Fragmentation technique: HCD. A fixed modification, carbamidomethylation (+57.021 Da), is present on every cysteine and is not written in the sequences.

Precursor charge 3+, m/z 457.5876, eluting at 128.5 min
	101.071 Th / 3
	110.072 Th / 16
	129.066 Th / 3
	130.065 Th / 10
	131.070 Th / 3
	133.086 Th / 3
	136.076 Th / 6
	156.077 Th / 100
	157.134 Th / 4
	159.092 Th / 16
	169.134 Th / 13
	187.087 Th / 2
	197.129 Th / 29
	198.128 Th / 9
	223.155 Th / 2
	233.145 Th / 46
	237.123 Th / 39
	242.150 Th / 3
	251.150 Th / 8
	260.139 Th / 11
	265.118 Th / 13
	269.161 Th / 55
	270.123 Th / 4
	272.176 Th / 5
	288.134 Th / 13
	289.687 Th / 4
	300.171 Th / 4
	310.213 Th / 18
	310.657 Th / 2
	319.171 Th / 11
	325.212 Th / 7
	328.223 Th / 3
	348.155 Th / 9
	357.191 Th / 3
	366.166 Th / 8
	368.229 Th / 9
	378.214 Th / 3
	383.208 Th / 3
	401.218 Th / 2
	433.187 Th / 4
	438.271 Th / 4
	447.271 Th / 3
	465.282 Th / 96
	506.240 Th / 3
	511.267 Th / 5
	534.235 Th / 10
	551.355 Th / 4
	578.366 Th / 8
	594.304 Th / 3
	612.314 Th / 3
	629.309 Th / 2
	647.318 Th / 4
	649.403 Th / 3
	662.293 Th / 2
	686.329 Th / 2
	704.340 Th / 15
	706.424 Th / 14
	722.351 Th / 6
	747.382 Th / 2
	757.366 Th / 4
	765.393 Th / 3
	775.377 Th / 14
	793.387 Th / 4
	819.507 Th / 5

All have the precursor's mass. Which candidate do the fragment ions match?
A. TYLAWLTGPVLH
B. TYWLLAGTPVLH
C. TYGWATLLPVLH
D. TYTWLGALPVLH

Answer: D

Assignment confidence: 99%
Assigned peaks:
- internal GA-CO, 101.071
- immonium H, 110.072
- internal GA, 129.066
- immonium Y, 136.076
- y1, 156.077
- immonium W, 159.092
- internal PV-CO, 169.134
- internal PV, 197.129
- y4^2, 233.145
- a2, 237.123
- internal LGA, 242.150
- y2-H2O, 251.150
- internal TW-CO, 260.139
- b2, 265.118
- y2, 269.161
- internal TW-H2O, 270.123
- internal WL-CO, 272.176
- internal TW, 288.134
- y5^2, 289.687
- internal WL, 300.171
- internal LPV, 310.213
- b3-H2O, 348.155
- internal WLG, 357.191
- b3, 366.166
- y3, 368.229
- internal TWL-H2O, 383.208
- internal TWL, 401.218
- y4-H2O, 447.271
- y4, 465.282
- b4-H2O, 534.235
- y5, 578.366
- b5-H2O, 647.318
- y6, 649.403
- b6-H2O, 704.340
- y7, 706.424
- b6, 722.351
- a7, 765.393
- b7-H2O, 775.377
- b7, 793.387
- y8, 819.507